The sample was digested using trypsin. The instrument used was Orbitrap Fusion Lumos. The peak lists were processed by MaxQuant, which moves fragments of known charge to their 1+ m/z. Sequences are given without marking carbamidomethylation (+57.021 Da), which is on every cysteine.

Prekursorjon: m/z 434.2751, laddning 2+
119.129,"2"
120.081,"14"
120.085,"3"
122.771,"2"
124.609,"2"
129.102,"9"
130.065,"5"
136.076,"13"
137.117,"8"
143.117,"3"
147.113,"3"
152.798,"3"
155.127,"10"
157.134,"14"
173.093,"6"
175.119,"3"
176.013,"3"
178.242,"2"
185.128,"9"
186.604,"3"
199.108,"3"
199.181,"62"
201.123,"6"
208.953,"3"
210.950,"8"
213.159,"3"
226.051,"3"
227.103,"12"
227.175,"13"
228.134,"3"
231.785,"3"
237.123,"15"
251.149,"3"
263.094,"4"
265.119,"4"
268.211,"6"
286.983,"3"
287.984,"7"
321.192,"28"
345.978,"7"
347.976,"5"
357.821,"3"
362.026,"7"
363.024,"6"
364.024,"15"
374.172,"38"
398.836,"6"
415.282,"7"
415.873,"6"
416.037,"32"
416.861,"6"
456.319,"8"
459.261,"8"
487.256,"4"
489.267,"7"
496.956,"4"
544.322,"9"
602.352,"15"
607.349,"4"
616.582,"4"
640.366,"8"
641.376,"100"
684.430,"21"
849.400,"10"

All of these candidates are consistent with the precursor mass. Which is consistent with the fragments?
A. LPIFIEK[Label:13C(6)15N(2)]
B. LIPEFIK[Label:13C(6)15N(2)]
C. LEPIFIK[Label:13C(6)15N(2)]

(B)
In terms of matched b and y ions, the counts are 2 for A, 7 for B and 3 for C.

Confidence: firm
Ion assignments: Imm-F 120.081, y1-H2O 137.117, y1 155.127, a2 199.181, b2 227.175, y2 268.211, y5++ 321.192, internal PEF 374.172, y3 415.282, internal IPEF 487.256, y4 544.322, y5 641.376